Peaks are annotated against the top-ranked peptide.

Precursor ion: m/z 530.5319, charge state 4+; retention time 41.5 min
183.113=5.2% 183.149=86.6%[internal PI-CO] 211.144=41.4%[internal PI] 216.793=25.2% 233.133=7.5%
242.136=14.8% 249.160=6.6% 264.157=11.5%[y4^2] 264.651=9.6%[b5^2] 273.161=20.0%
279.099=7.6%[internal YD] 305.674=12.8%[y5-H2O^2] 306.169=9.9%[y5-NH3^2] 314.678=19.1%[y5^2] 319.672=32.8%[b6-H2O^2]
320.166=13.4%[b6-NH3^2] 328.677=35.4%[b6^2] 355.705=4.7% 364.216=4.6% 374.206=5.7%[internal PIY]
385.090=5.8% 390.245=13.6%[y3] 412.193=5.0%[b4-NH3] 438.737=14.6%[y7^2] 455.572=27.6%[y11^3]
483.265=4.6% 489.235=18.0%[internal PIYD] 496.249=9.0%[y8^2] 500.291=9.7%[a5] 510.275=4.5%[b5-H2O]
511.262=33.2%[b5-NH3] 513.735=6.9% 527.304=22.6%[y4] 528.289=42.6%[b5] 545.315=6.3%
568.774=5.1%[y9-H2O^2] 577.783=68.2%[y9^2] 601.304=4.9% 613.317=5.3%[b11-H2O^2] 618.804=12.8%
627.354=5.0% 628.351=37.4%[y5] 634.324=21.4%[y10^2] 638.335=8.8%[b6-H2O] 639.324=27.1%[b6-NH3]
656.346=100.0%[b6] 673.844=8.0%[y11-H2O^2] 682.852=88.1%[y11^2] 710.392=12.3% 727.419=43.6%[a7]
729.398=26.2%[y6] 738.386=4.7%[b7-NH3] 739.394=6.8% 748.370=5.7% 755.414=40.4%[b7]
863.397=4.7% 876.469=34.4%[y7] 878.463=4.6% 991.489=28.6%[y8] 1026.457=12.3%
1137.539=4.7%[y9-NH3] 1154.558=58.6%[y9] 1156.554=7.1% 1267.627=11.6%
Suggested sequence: QGRSVQVPIYDFTTHSRK
Certainty: 99%
PTMs: none
Error: +0.7 ppm
Cleavages seen: 11 of 17
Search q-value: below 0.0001
Source protein: Uridine-cytidine kinase-like 1 (Uckl1, Q91YL3)
Position in protein: 174-191

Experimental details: The biological material was derived from Mus musculus. Recorded for this sample: strain: NRAS-mutated mouse melanoma cells; material: cultured melanoma cells; medium: HAM F-12 with 10% fetal bovine serum; extract: anti-ARAF immunoprecipitation, on-bead tryptic digest. Protease for the digest: trypsin. Acquired on Q Exactive HF-X with HCD.